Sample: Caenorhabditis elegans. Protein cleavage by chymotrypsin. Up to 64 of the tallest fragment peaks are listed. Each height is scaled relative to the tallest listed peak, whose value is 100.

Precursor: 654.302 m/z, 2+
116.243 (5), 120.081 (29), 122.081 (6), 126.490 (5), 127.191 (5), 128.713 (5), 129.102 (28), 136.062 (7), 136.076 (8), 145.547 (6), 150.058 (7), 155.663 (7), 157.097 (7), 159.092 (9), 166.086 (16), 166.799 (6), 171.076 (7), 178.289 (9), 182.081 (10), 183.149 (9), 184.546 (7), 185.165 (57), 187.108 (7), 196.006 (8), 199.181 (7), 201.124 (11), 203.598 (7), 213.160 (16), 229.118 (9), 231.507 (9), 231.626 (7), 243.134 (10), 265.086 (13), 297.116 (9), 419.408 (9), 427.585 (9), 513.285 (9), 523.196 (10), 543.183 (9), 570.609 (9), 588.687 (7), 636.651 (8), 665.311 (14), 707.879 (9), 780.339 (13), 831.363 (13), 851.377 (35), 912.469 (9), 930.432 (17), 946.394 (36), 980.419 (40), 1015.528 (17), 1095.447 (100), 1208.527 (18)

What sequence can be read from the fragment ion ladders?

The neutral mass is 1306.589 Da for the 2+ precursor at m/z 654.302.

Reading from the C-terminal end, the y series starts at water plus a proton (19.018):
y1 150.058: +131.040 = M
y2 265.086: +115.028 = D
y? 665.311: +400.225 = residues not identified by this step
y? 780.339: +115.028 = D
y? 851.377: +71.038 = A
y? 980.419: +129.042 = E
y? 1095.447: +115.028 = D
y? 1208.527: +113.080 = L/I
Going from the last y ion to the whole peptide (MH+): 99.07 = V

Beginning at a proton (1.007), read the b ions from the N-terminus:
b2 213.160: +212.153 = tentatively L/I + V, order unknown
b? 930.432: +717.272 = residues not identified by this step
Delta mass, final b ion to full peptide (MH+ minus water): 359.15 = residues not identified by this step

b 930.432 plus y 665.311 differs from the neutral mass plus two protons by 287.14 = tentatively M + R, or T + W, order unknown
b 930.432 plus y 265.086 differs from the neutral mass plus two protons by 113.09 = L/I

Reading, N- to C-terminus: VLDEAD{287.14}LDM (unresolved stretches are given as masses). Leu and Ile weigh the same, so both are written L.

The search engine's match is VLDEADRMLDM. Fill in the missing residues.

RM weighs 287.142, for the gap of 287.14.
Whole peptide: calculated 1306.590 Da, measured 1306.589.

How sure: 99%
Explained peaks: 150.058 [y1], 185.165 [a2], 201.124 [internal LD-CO], 213.160 [b2], 229.118 [internal LD], 265.086 [y2], 665.311 [y5], 780.339 [y6], 851.377 [y7], 930.432 [b8], 980.419 [y8], 1095.447 [y9], 1208.527 [y10]